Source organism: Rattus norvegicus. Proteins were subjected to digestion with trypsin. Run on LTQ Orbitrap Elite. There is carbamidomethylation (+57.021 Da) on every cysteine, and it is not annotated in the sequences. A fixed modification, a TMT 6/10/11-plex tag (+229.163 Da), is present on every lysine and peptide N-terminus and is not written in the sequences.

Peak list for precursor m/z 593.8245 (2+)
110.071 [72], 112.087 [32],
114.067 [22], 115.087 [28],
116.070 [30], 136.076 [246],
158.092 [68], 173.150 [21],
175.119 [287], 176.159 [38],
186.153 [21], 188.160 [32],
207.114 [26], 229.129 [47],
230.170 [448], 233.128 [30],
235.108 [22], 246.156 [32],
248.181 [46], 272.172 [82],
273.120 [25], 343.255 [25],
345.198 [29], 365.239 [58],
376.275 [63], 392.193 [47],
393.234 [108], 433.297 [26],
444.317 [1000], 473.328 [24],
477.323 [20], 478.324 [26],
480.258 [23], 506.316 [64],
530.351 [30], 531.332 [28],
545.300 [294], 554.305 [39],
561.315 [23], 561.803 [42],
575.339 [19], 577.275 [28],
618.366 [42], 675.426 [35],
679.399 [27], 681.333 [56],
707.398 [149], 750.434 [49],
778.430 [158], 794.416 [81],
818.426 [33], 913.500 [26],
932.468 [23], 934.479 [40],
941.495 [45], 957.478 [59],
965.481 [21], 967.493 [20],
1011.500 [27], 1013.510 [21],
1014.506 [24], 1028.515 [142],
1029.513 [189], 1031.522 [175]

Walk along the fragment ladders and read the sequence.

Precursor record: m/z 593.8245 | charge 2+ | neutral mass 1185.634 Da.

y ladder, starting at 19.018 for water plus a proton, read from the C-terminus:
y1 175.119: +156.101 = R
y2 246.156: +71.037 = A
y4 480.258: +234.102 = maybe A + Y, or F + S, or H + P; order not shown
y6 681.333: +201.075 = maybe N + S; order not shown
y7 794.416: +113.083 = L/I
Step from the final y ion to the whole peptide (MH+): 392.23 = Y with the terminal +229.16

Reading the b ions from the N-terminus, with a proton (1.007) as the start:
b1 393.234: +392.227 = Y with the terminal +229.16
b2 506.316: +113.082 = L/I
b4 707.398: +201.082 = maybe N + S; order not shown
b5 778.430: +71.032 = A
b6 941.495: +163.065 = Y
MH+ less water exceeds the last b ion by 227.14, corresponding to maybe A + R, or L/I + N, or Q + V; order not shown

These singly charged ions give only part of the sequence: YL[201.082 Da]AYAR. Any L could be I.

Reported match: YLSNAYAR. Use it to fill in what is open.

201.082 Da is SN, whose residues add up to 201.075.
Calculated mass 1185.635 Da; observed 1185.634 Da.

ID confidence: 0.99
Fragment annotation: 230.17 cleaved tag, 175.12 y1, 136.08 Y immonium, 778.43 b5, 707.40 b4, 393.23 b1, 794.42 y7, 158.09 y1-NH3, 506.32 b2, 365.24 a1, 681.33 y6, 750.43 a5, 392.19 y3-NH3, 229.13 y2-NH3, 941.50 b6, 112.09 R-NH3 immonium, 246.16 y2, 577.28 y5-NH3, 679.40 a4, 913.50 a6, 478.32 a2, 273.12 internal SNA, 480.26 y4, 575.34 b3-H2O